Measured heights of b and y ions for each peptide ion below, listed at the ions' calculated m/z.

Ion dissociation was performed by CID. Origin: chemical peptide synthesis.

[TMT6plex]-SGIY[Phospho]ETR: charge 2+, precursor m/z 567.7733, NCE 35
175.119	10	y1
276.167	84	y2
317.202	15	b1
374.224	6	b2
405.209	2	y3
487.308	18	b3
648.239	5	y4
730.337	14	b4
761.323	7	y5
818.344	19	y6
859.380	100	b5
960.428	13	b6

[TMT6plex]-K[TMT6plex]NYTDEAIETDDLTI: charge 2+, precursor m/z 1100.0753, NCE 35
587.428	2	b1
640.848	13	b7²⁺
697.390	12	b8²⁺
701.471	2	b2
761.911	12	b9²⁺
812.435	6	b10²⁺
864.534	2	b3
869.949	33	b11²⁺
927.462	100	b12²⁺
965.582	3	b4
984.004	41	b13²⁺
1034.528	27	b14²⁺
1080.609	12	b5
1209.652	5	b6
1280.689	6	b7
1393.773	11	b8
1522.815	5	b9

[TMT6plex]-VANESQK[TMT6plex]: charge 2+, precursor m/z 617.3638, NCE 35
329.239	54	b1
376.276	60	y1
400.276	34	b2
417.730	2	y5²⁺
504.334	14	y2
514.319	33	b3
591.366	63	y3
643.361	44	b4
720.409	19	y4
730.393	13	b5
834.452	44	y5
858.452	20	b6
905.489	100	y6

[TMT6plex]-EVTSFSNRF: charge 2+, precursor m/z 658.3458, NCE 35
262.135	1	y4²⁺
322.187	3	y2
359.213	47	b1
436.230	4	y3
458.281	27	b2
523.262	8	y4
559.329	25	b3
575.806	100	b8²⁺
646.361	23	b4
670.331	7	y5
757.363	19	y6
793.429	34	b5
858.410	46	y7
880.461	26	b6
957.479	50	y8
994.504	19	b7

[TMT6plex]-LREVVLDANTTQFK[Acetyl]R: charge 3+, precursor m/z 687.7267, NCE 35
314.703	2	b3²⁺
343.254	4	b1
345.224	10	y2
364.237	4	b4²⁺
413.771	7	b5²⁺
470.313	11	b6²⁺
492.293	14	y3
499.355	1	b2
527.827	100	b7²⁺
561.781	1	y9²⁺
563.345	10	b8²⁺
620.352	19	y4
628.398	2	b3
667.857	26	y11²⁺
670.890	16	b10²⁺
721.399	12	y5
727.466	2	b4
785.444	7	b12²⁺
822.447	10	y6
826.535	4	b5
858.978	4	b13²⁺
859.963	10	y14²⁺
936.490	11	y7
939.619	4	b6
944.031	16	b14²⁺
1007.527	25	y8
1054.646	4	b7
1122.554	7	y9
1125.683	2	b8
1235.638	2	y10
1239.726	1	b9
1334.706	6	y11

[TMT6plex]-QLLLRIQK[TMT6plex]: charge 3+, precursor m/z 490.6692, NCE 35
188.642	2	y1²⁺
252.671	6	y2²⁺
309.213	2	y3²⁺
358.229	12	b1
376.276	27	y1
387.263	3	y4²⁺
427.295	20	b5²⁺
443.805	5	y5²⁺
471.313	25	b2
483.837	1	b6²⁺
500.347	7	y6²⁺
504.334	24	y2
547.866	12	b7²⁺
556.889	100	y7²⁺
584.397	31	b3
617.418	26	y3
697.481	9	b4

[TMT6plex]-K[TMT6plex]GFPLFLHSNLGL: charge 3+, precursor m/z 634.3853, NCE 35
302.207	2	y3
322.728	2	b2²⁺
396.263	25	b3²⁺
501.331	15	b5²⁺
503.282	4	y5
574.865	100	b6²⁺
640.341	2	y6
699.937	47	b8²⁺
743.453	19	b9²⁺
753.425	4	y7
791.518	8	b3
800.474	11	b10²⁺
857.016	2	b11²⁺
885.527	4	b12²⁺
1110.631	4	y10
1261.807	4	b7

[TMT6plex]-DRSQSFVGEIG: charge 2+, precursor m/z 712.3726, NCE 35
345.197	4	b1
402.214	1	b5²⁺
475.748	6	b6²⁺
525.282	11	b7²⁺
553.793	9	b8²⁺
588.330	1	b3
618.315	100	b9²⁺
674.857	41	b10²⁺
950.489	3	b6
1049.558	4	b7
1079.548	4	y10
1106.579	2	b8
1235.622	5	b9

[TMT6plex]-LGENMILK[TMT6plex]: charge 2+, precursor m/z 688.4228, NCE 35
343.254	39	b1
376.276	86	y1
400.276	16	b2
488.789	7	y6²⁺
489.360	93	y2
529.318	75	b3
602.444	50	y3
643.361	43	b4
733.484	33	y4
774.402	63	b5
847.527	73	y5
887.486	85	b6
976.570	15	y6
1000.570	71	b7
1033.591	100	y7

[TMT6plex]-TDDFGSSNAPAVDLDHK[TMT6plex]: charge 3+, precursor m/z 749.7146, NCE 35
257.171	15	y2²⁺
314.684	6	y3²⁺
331.218	2	b1
371.226	9	y4²⁺
376.276	29	y1
428.740	15	y5²⁺
446.245	13	b2
513.335	64	y2
561.272	42	b3
597.838	11	y9²⁺
628.362	33	y3
654.859	2	y10²⁺
698.375	5	y11²⁺
708.340	15	b4
741.446	12	y4
765.362	18	b5
770.402	4	y13²⁺
843.936	18	y14²⁺
852.394	14	b6
856.473	45	y5
901.450	6	y15²⁺
936.434	16	b16²⁺
939.426	11	b7
955.541	13	y6
958.963	2	y16²⁺
1026.578	9	y7
1053.469	19	b8
1123.631	49	y8
1124.506	100	b9
1194.668	2	y9
1292.596	8	b11
1391.664	5	b12
1506.691	8	b13
1619.775	2	b14
1734.802	7	b15

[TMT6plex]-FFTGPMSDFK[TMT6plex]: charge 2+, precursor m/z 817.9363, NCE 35
376.276	12	y1
377.239	24	b1
505.763	2	y7²⁺
523.344	100	y2
524.307	42	b2
625.355	27	b3
629.821	1	y9²⁺
638.371	9	y3
682.376	23	b4
725.403	10	y4
779.429	1	b5
856.444	2	y5
910.469	5	b6
953.496	24	y6
997.501	5	b7
1010.518	37	y7
1111.566	32	y8
1112.528	95	b8
1258.634	27	y9
1259.597	17	b9

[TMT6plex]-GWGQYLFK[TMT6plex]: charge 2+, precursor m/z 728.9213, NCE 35
287.192	23	b1
376.276	100	y1
400.249	2	y4²⁺
473.271	40	b2
492.789	1	y6²⁺
523.344	100	y2
530.292	30	b3
636.428	66	y3
658.351	56	b4
799.492	49	y4
821.414	48	b5
927.550	14	y5
934.498	62	b6
984.572	61	y6
1081.567	58	b7
1170.651	24	y7

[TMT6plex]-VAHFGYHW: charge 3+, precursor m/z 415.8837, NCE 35
205.097	30	y1
269.171	91	b3²⁺
329.239	10	b1
342.156	24	y2
355.158	34	y5²⁺
371.216	22	b5²⁺
400.276	100	b2
423.688	2	y6²⁺
452.748	27	b6²⁺
459.206	1	y7²⁺
505.219	13	y3
521.277	97	b7²⁺
537.335	58	b3
562.241	43	y4
684.403	2	b4
709.309	47	y5
741.424	4	b5
904.488	21	b6